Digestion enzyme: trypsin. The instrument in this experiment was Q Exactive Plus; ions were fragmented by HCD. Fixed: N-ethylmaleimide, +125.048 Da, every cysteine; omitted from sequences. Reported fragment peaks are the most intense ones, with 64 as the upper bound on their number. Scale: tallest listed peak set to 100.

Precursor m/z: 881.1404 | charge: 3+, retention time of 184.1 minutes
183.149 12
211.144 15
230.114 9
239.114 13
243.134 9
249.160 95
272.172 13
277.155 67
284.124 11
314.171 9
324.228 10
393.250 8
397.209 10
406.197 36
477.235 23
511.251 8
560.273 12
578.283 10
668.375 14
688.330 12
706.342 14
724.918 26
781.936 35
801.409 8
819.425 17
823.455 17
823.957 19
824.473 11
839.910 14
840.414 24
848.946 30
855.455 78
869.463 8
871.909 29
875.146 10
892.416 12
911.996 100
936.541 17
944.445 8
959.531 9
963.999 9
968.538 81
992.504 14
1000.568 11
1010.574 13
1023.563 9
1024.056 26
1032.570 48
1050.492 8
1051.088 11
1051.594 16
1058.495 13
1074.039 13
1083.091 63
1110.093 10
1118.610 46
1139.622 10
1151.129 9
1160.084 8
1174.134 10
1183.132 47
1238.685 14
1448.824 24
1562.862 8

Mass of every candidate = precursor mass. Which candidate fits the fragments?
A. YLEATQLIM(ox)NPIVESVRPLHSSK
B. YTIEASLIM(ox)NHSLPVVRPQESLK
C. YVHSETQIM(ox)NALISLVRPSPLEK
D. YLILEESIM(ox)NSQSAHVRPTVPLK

YLEATQLIM(ox)NPIVESVRPLHSSK, option A. Looking at matched b and y ions, we get 22 for A, 2 for B, 0 for C and 2 for D.

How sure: 99%
Matched peaks:
183.149 internal PI-CO
211.144 internal PI
230.114 internal TQ
243.134 internal LE
249.160 a2
277.155 b2
314.171 internal LEA
406.197 b3
477.235 b4
560.273 b5-H2O
578.283 b5
668.375 y6
688.330 b6-H2O
706.342 b6
724.918 y13^2
781.936 y14^2
801.409 b7-H2O
819.425 b7
823.455 y15-CH4SO^2
823.957 y15-CH4SO^2+i
824.473 y7
855.455 y15^2
911.996 y16^2
936.541 y17-CH4SO^2
959.531 y17-H2O^2
968.538 y17^2
1000.568 y18-CH4SO^2
1010.574 y9
1023.563 y18-H2O^2
1024.056 y18-NH3^2
1032.570 y18^2
1051.088 y19-CH4SO^2
1051.594 y19-CH4SO^2+i
1083.091 y19^2
1110.093 y20-NH3^2
1118.610 y20^2
1139.622 y10
1151.129 y21-CH4SO^2
1174.134 y21-H2O^2
1183.132 y21^2
1238.685 y11
1448.824 y13
1562.862 y14